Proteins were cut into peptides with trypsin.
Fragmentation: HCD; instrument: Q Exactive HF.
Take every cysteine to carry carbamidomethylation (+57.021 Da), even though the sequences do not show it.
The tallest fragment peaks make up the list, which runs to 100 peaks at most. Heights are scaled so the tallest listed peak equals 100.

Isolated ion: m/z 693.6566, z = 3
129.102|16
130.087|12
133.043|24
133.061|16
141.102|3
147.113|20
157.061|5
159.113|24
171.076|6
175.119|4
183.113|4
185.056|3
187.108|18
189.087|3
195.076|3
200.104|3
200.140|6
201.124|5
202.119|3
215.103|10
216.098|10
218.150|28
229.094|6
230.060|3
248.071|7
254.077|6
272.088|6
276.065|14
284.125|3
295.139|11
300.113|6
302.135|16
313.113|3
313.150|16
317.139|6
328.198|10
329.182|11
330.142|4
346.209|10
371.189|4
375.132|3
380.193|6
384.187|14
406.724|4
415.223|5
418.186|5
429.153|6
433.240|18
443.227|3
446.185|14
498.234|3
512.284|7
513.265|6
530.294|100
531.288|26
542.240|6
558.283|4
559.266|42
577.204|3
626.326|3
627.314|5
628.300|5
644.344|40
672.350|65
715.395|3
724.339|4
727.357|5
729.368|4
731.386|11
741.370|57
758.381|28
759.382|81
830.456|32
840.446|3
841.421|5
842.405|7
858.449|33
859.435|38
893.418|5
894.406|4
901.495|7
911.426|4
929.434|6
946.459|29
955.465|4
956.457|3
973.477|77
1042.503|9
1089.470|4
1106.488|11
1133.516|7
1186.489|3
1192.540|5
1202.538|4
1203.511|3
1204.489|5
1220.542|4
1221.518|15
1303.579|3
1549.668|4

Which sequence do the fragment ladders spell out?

The precursor is at m/z 693.6566, its charge is 3+, and its neutral mass is 2077.948 Da.

Reading the y ions from the C-terminus, with water plus a proton (19.018) as the start:
y1 147.113: +128.095 = K
y2 218.150: +71.037 = A
y3 346.209: +128.059 = Q
y4 433.240: +87.031 = S
y5 530.294: +97.054 = P
y7 758.381: +228.087 = a gap, perhaps M + P, or N + N
y8 859.435: +101.054 = T
y9 946.459: +87.024 = S
y10 1106.488: +160.029 = C(+57.02)
y11 1221.518: +115.030 = D
From the last y ion to the intact peptide (MH+): 857.44 = a gap (residues unknown)

b ions: N-terminus first, starting mass one proton (1.007):
b2 317.139: +316.132 = a gap, perhaps C(+57.02) + R
b3 446.185: +129.046 = E
b4 559.266: +113.081 = L/I
b5 672.350: +113.084 = L/I
b6 759.382: +87.032 = S
b7 858.449: +99.067 = V
b8 973.477: +115.028 = D
b9 1133.516: +160.039 = C(+57.02)
b10 1220.542: +87.026 = S
b? 1549.668: +329.126 = a gap (residues unknown)

Reading, N- to C-terminus: {316.132}ELLSVDCST{228.087}PSQAK (unresolved stretches are given as masses). Mass does not tell L from I, so L stands for either.

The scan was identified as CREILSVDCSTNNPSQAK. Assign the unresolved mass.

316.132 Da is C[+57.0215]R, whose residues add up to 316.132.
228.087 Da is NN, whose residues add up to 228.086.
Peptide mass: 2077.952 Da (calculated).

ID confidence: 99%
Assigned peaks: [(147.11, "y1 +K"), (218.15, "y2 +A"), (346.21, "y3 +Q"), (433.24, "y4 +S"), (530.29, "y5 +P"), (758.38, "y7 +NN"), (859.44, "y8 +T"), (946.46, "y9 +S"), (1106.49, "y10 +C"), (1221.52, "y11 +D"), (317.14, "b2 +CR"), (446.19, "b3 +E"), (559.27, "b4 +I"), (672.35, "b5 +L"), (759.38, "b6 +S"), (380.19, "b6++"), (858.45, "b7 +V"), (973.48, "b8 +D"), (1133.52, "b9 +C"), (1220.54, "b10 +S"), (1549.67, "b13 +TNN"), (129.10, "y1-H2O"), (130.09, "y1-NH3"), (200.14, "y2-H2O"), (201.12, "y2-NH3"), (328.20, "y3-H2O"), (329.18, "y3-NH3"), (512.28, "y5-H2O"), (513.27, "y5-NH3"), (626.33, "y6-H2O"), (627.31, "y6-NH3"), (842.41, "y8-NH3"), (929.43, "y9-NH3"), (1089.47, "y10-NH3"), (1204.49, "y11-NH3"), (300.11, "b2-NH3"), (429.15, "b3-NH3"), (542.24, "b4-NH3"), (741.37, "b6-H2O"), (371.19, "b6-H2O++"), (840.45, "b7-H2O"), (841.42, "b7-NH3"), (955.47, "b8-H2O"), (956.46, "b8-NH3"), (1202.54, "b10-H2O"), (1203.51, "b10-NH3"), (1303.58, "b11-H2O"), (133.04, "a1"), (418.19, "a3"), (731.39, "a6"), (830.46, "a7"), (1192.54, "a10"), (159.11, "SV-CO internal"), (171.08, "ST-H2O internal"), (187.11, "SV internal"), (189.09, "ST internal"), (200.10, "QA internal"), (215.10, "VD internal"), (216.10, "TN internal"), (229.09, "NN internal"), (230.06, "CS-H2O internal"), (248.07, "CS internal"), (276.07, "DC internal"), (284.13, "SVD-H2O internal"), (295.14, "PSQ-H2O internal"), (302.14, "SVD internal"), (313.15, "PSQ internal"), (330.14, "TNN internal"), (375.13, "VDC internal"), (384.19, "PSQA internal")]